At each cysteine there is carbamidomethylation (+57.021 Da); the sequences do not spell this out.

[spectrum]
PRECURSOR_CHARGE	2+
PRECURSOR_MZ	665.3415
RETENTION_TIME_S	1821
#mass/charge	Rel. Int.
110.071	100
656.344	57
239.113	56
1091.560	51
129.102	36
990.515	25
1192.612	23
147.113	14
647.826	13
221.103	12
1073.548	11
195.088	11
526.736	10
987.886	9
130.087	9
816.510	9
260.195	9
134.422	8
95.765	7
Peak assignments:
110.071	immonium H
239.113	b2
1091.560	y11
129.102	y1-H2O
990.515	y10
1192.612	y12
147.113	y1
221.103	b2-H2O
1073.548	y11-H2O
526.736	b11-H2O++
130.087	y1-NH3
260.195	y2
Peptide: HTTGGNVTSNTIK
Confidence in the match: very likely
Other candidates: none close
Modified residues: none
Elemental formula: C54H92N18O21
Precursor mass error: +0.0 ppm
Explained intensity: 76%
Bond coverage: 5 of 12
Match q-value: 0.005
Order taken from the database: G4-T11

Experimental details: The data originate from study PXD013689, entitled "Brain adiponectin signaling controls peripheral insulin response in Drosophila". Sample from Drosophila melanogaster. Conditions of this sample: material: whole larvae lysate; extract: anti-Myc immunoprecipitation. Cleavage enzyme: trypsin. The data come from Q Exactive.